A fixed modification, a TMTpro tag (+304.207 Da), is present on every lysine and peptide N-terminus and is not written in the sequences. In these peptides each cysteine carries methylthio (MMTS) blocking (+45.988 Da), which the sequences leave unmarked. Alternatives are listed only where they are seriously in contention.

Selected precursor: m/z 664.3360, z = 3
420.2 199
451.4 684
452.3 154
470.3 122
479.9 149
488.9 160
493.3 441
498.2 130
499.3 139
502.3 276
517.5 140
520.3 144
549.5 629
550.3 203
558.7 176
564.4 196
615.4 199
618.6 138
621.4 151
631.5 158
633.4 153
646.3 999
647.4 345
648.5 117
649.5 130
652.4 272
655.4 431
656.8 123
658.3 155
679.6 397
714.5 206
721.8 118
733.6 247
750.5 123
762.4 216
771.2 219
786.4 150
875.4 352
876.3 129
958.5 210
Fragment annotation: y4 (520.3), y5 (633.4), y6 (762.4), y7 (875.4), y12(2+) (721.8), y13(2+) (786.4), b1 (420.2), b7(2+) (558.7), b8(2+) (615.4), b9(2+) (679.6), b6(2+) or y4-H2O (502.3), y7 13C (876.3)
Shortlist:
* DEHSETIIELSEER [near certain]
Modified residues: only the fixed ones | Molecular formula: C77[13C]7H136N20[15N]2O33 | Monoisotopic mass: 1989.9816 Da | Matched intensity: 26% | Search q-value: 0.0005 | Source protein: Girdin (CCDC88A, Q3V6T2) | Location: 205-218 | Precursor neutral mass: 1989.986 Da

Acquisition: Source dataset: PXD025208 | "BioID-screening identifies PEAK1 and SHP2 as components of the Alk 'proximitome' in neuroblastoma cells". Sample source (organism): Homo sapiens. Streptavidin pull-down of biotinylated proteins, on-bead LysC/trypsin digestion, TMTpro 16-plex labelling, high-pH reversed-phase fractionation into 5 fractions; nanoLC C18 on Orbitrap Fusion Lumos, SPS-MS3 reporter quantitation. The enzyme used for digestion was trypsin. Fragmentation by CID; spectra measured on Orbitrap Fusion Lumos. MS2 resolution: low (0.5 m/z tolerance).